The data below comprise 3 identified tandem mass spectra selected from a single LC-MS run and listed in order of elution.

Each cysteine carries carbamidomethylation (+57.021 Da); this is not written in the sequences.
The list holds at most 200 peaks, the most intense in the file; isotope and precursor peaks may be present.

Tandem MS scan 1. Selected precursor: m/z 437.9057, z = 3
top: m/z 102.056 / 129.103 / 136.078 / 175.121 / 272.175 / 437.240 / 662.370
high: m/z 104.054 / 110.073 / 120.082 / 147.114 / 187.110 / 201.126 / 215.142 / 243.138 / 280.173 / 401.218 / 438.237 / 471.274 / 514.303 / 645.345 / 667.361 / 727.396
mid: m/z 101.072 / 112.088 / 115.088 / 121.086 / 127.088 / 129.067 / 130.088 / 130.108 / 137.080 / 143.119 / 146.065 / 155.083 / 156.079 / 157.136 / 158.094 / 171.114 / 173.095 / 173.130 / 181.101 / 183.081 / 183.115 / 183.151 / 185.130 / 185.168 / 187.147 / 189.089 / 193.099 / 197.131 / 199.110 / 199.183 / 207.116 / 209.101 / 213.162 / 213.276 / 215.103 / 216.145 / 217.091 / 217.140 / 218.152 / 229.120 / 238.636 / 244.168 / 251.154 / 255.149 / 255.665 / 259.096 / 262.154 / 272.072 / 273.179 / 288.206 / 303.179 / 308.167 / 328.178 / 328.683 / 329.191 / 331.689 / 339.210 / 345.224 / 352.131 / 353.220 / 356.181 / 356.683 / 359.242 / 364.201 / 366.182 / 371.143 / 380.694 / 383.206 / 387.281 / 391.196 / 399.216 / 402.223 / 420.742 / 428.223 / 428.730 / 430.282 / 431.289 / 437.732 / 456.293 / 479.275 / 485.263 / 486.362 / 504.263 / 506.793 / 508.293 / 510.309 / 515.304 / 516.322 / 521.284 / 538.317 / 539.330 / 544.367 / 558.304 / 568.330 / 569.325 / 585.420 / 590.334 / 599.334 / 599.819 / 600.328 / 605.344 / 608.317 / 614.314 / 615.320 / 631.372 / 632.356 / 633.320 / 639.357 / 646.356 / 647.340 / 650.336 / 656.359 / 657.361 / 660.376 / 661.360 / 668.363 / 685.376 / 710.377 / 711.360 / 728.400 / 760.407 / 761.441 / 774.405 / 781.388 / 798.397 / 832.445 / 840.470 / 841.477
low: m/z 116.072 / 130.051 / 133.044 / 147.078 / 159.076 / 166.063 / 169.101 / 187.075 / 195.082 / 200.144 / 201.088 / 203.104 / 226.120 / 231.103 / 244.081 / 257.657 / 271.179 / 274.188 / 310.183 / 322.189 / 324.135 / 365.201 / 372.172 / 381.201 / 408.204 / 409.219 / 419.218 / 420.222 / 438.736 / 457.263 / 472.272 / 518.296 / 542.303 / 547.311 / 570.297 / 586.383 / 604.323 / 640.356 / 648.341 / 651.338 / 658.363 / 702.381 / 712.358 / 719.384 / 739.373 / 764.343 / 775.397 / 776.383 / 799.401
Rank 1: NGRPLEMIEPR [99%]
Matched peaks: 272.175: y2 | 175.121: y1 | 102.056: imm(E) | 104.054: imm(M) | 514.303: y4 | 667.361: b6 | 645.345: y5 | 401.218: y3 | 599.334: y10^2 | 798.397: b7 | 255.149: y2-NH3 | 650.336: b6-NH3 | 328.178: b3 | 668.363: b6 M+1 | 538.317: b5 | 515.304: y4 M+1 | 273.179: y2 M+1 | 383.206: y3-H2O | 402.223: y3 M+1 | 156.079: b3-NH3^2 | 158.094: y1-NH3 | 590.334: y10-H2O^2 | 521.284: b5-NH3 | 781.388: b7-NH3 | 112.088: imm(R-NH3) | 391.196: b7-NH3^2 | 651.338: b6-NH3 M+1 | 408.204: b4-NH3 | 799.401: b7 M+1 | 257.657: y4^2

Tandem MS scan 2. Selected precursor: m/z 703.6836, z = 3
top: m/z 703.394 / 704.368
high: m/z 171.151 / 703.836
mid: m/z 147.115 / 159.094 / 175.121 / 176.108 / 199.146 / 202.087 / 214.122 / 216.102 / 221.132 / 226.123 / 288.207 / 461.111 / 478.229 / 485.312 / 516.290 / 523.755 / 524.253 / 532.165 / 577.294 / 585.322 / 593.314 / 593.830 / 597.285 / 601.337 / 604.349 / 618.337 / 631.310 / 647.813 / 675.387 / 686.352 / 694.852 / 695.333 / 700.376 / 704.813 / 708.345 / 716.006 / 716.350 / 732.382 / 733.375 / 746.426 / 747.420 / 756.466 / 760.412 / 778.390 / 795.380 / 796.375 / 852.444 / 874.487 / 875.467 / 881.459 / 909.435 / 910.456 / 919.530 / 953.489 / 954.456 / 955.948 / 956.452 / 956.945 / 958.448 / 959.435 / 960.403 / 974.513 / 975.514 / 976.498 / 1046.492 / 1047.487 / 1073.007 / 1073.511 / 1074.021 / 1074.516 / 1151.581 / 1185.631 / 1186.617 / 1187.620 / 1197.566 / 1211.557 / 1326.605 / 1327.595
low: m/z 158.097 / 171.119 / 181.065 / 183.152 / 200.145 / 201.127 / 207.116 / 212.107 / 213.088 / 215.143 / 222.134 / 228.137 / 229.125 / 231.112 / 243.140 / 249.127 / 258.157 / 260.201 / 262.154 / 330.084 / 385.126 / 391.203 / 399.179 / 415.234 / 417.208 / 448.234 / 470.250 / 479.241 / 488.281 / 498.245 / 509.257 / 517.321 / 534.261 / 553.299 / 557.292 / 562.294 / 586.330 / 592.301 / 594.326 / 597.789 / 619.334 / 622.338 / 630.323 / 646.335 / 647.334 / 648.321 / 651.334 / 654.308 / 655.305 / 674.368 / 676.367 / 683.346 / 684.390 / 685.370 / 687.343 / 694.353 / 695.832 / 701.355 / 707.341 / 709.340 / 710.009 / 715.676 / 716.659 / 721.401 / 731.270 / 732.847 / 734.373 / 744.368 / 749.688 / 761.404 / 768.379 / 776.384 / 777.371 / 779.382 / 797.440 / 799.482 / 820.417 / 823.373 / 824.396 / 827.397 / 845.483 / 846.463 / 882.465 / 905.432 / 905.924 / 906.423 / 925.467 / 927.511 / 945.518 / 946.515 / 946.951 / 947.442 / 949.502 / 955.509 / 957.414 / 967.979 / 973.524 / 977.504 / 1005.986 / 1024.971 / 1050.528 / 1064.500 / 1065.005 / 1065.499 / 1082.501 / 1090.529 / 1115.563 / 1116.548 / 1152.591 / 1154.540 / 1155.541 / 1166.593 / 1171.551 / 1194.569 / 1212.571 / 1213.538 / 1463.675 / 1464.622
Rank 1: VVTFQAHDGPVYSMVSTDR [99%]
Matched peaks: 171.151: a2 | 956.452: y17^2 M+1 | 577.294: y5 | 175.121: y1 | 795.380: y7 | 955.948: y17^2 | 958.448: y8 | 708.345: y6 | 478.229: y4 | 199.146: b2 | 959.435: b18-NH3^2 | 1211.557: y11 | 910.456: b17^2 | 1151.581: b11 | 1326.605: y12 | 597.285: y11-H2O^2 | 597.789: y11-H2O^2 M+1 | 1194.569: y11-NH3 | 1155.541: y10 M+1 | 947.442: y17-NH3^2 | 1154.540: y10 | 777.371: y7-H2O | 1152.591: b11 M+1 | 823.373: y15-NH3^2 | 391.203: y3 | 946.951: y17-H2O^2 | 905.432: y16^2 | 1463.675: y13 | 158.097: y1-NH3 | 701.355: b13^2

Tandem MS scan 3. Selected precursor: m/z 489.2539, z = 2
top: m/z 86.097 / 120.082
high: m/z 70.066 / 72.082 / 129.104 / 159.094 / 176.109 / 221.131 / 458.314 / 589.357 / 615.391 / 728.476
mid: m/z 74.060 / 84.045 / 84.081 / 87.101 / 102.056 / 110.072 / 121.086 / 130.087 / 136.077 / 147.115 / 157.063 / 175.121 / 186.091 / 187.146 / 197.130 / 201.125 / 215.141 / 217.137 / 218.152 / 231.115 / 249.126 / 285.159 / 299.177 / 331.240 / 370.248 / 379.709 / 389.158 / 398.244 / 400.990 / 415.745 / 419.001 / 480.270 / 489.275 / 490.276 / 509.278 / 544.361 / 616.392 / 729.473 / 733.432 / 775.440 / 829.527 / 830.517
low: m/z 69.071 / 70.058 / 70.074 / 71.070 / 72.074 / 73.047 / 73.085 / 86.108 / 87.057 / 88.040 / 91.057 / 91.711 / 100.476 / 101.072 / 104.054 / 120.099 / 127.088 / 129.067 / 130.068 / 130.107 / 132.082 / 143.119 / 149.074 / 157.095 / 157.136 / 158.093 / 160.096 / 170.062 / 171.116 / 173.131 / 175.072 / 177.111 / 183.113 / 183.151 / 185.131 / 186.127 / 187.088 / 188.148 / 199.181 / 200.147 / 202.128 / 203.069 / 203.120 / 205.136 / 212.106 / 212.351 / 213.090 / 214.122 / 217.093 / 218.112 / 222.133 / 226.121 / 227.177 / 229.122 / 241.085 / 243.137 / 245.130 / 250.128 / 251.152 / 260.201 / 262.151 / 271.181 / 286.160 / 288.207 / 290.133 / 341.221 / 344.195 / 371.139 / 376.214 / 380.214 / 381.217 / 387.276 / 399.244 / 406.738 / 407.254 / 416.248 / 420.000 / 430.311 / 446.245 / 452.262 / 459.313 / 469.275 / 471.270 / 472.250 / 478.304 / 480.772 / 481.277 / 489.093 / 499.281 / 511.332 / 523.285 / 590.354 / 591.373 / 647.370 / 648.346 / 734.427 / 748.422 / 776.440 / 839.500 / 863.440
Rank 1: SDWMAVIR [90%]
Matched peaks: 86.097: imm(L/I) | 159.094: imm(W) | 72.082: imm(V) | 458.314: y4 | 589.357: y5 | 175.121: y1 | 775.440: y6 | 379.709: y6-NH3^2 | 87.101: imm(L/I) M+1 | 370.248: y3-NH3 | 175.072: a2 | 203.069: b2 | 104.054: imm(M) | 160.096: imm(W) M+1 | 387.276: y3 | 776.440: y6 M+1 | 288.207: y2 | 459.313: y4 M+1 | 158.093: y1-NH3 | 88.040: imm(D) | 371.139: b3-H2O | 380.214: y6-NH3^2 M+1 | 271.181: y2-NH3 | 73.085: imm(V) M+1

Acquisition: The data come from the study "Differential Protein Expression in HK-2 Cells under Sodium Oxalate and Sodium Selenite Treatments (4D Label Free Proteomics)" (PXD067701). Sample origin: Homo sapiens. Sample conditions: strain: HK-2; material: cells. The digesting enzyme was trypsin. The instrument was Q Exactive, and the fragmentation method was HCD.